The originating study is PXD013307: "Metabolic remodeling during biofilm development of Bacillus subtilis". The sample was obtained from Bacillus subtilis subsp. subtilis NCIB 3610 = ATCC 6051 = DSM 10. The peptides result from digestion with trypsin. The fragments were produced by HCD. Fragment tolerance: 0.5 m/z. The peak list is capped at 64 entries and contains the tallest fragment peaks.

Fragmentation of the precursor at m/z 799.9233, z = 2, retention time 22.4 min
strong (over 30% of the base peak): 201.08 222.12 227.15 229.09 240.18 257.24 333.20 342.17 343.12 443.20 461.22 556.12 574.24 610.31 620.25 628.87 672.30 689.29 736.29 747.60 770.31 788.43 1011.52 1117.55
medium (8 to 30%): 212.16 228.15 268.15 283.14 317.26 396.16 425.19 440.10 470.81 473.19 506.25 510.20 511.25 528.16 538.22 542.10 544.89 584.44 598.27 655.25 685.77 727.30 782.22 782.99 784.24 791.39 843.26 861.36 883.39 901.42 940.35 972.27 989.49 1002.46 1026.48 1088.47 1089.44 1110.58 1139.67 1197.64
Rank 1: DLNPAVQNHHGVAVK (tentative, 50%) / DINPAVQNHHGVAVK (tentative, 50%)
Fragment annotation (top candidate): a2 (201.08) | b2 (229.09) | y3 (317.26) | b4 (440.10) | y5 (473.19) | b5 (511.25) | y10++ (544.89) | y6 or b6 (610.31) | y12++ (628.87) | y13++ (685.77) | y7 (747.60) | y8 (861.36) | y9 or b9 (989.49) | y10 (1088.47) | y10 iso1 (1089.44)